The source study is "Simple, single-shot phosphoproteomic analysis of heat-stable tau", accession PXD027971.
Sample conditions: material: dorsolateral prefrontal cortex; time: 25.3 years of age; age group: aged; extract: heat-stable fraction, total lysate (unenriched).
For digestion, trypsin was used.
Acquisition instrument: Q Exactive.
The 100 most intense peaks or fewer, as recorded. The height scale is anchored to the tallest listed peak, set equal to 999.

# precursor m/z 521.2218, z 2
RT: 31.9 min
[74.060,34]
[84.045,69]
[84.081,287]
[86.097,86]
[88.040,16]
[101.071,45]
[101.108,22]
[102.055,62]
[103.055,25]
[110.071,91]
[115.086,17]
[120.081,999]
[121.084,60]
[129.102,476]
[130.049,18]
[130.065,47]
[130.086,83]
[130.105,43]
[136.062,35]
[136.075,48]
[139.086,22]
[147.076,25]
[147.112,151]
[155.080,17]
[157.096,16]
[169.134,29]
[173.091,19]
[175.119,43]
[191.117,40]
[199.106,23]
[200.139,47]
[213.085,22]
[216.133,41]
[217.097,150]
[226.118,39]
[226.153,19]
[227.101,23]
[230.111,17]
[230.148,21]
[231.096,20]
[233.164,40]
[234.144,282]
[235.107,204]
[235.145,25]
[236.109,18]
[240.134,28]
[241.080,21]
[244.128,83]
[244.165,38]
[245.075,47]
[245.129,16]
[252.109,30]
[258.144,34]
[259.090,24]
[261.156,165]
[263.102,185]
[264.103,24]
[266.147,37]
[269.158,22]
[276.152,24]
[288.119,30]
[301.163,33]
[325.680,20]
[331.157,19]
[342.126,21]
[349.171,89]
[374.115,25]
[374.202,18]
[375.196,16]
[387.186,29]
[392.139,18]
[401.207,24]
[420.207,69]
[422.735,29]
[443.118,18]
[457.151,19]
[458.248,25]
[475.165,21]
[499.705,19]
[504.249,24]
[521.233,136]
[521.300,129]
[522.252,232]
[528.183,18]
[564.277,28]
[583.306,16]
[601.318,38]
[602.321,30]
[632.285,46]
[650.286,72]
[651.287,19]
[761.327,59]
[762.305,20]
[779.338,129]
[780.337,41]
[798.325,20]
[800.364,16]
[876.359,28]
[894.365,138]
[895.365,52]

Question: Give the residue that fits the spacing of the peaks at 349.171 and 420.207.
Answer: The gap comes to 71.036. The residue that fits is alanine (A), residue mass 71.037.

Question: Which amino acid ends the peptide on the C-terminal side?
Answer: Lysine, K.

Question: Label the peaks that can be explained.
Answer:
mz,ion
147.112,y1 +K
234.144,y2 +S
349.171,y3 +N[Deamidated]
420.207,y4 +A
779.338,y7 +EET
894.365,y8 +D
263.102,b2 +FD
129.102,y1-H2O
130.086,y1-NH3
216.133,y2-H2O
331.157,y3-H2O
632.285,y6-H2O
761.327,y7-H2O
762.305,y7-NH3
876.359,y8-H2O
235.107,a2
155.080,int(TA-H2O)
173.091,int(TA)
213.085,int(ET-H2O)
231.096,int(ET)
241.080,int(EE-H2O)
245.075,int(DE)
259.090,int(EE)
288.119,int(TAN[Deamidated])
374.115,int(DEE)
475.165,int(DEET)
74.060,immonium T
84.045,immonium E-H2O
84.081,immonium K-NH3
88.040,immonium D
101.108,immonium K
102.055,immonium E
120.081,immonium F
121.084,immonium F+i
235.145,y2+i
236.109,a2+i
264.103,b2+i
780.337,y7+i
895.365,y8+i

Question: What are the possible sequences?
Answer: FDEETAN[Deamidated]SK (99%)

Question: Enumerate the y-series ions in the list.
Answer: y1, y2, y3, y4, y7 and y8.

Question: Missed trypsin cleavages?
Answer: No, none.